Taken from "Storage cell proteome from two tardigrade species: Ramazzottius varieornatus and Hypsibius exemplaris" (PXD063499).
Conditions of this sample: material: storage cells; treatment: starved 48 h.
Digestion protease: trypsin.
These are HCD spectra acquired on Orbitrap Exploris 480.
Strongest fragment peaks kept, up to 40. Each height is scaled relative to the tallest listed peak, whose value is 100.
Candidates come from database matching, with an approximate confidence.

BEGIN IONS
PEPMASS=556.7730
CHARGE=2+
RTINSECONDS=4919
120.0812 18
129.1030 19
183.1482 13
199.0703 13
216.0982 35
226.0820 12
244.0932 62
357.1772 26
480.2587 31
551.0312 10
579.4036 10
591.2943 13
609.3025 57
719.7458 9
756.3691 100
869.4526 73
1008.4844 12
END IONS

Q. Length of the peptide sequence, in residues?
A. Residue count: 9.

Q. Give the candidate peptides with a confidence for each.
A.
* NELFETFGR (99%)

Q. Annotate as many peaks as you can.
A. immonium F = 120.0812 | a2 = 216.0982 | b2-H2O = 226.0820 | b2 = 244.0932 | b3 = 357.1772 | y4 = 480.2587 | y5-H2O = 591.2943 | y5 = 609.3025 | y6 = 756.3691 | y7 = 869.4526

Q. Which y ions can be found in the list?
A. y4, y5, y6 and y7.